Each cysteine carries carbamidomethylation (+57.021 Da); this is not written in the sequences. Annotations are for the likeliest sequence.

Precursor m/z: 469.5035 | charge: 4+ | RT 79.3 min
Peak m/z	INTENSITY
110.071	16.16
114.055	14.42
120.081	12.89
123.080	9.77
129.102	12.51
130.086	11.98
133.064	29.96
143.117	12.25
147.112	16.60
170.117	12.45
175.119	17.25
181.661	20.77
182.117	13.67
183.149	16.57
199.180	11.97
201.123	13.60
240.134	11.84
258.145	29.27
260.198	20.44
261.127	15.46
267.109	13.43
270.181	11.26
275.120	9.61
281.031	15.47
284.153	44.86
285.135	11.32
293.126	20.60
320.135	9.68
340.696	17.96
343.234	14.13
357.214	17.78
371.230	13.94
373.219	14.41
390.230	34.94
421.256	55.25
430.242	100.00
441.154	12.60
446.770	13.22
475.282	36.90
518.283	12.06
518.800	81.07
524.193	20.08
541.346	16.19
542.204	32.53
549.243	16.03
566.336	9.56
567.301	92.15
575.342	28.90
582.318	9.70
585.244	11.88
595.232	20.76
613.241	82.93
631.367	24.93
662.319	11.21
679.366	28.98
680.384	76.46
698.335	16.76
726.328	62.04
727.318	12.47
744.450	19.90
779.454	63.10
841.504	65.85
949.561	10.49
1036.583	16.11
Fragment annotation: 110.071 imm H; 175.119 y1; 201.123 internal LS; 240.134 internal LSG-H2O; 258.145 internal LSG; 267.109 b2; 270.181 internal GIV; 284.153 y5++; 320.135 b3-H2O; 340.696 y6++; 357.214 internal SGIV; 371.230 internal ILSG; 373.219 y3; 390.230 y7++; 430.242 y4; 446.770 y8++; 475.282 y9++; 518.800 y10++; 524.193 b5-H2O; 542.204 b5; 549.243 b6-CH4SO; 566.336 y11-H2O++; 567.301 y5; 575.342 y11++; 585.244 a6; 595.232 b6-H2O; 613.241 b6; 680.384 y6; 698.335 a7; 726.328 b7; 779.454 y7; 949.561 y9; 1036.583 y10
Suggested sequence: EHAM[+15.9949]GAILSGIVLHGPTR 99%
Molecular formula: C81H135N25O24S; Bond coverage: 13 of 17; Source protein: Transketolase (tkt, P9WG25); Position in protein: 441-458; Observed mass: 1873.985 Da; Residues whose order the peaks leave open: E1-H2, A3-G5, P16-T17

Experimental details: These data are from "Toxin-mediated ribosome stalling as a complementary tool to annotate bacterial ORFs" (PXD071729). Origin (species): Mycobacterium tuberculosis H37Rv. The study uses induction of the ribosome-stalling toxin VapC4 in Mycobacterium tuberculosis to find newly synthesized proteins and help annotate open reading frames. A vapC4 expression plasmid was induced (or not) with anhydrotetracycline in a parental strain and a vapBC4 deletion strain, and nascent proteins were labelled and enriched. Proteolysis was carried out with trypsin. The experiment used Orbitrap Eclipse as its mass spectrometer.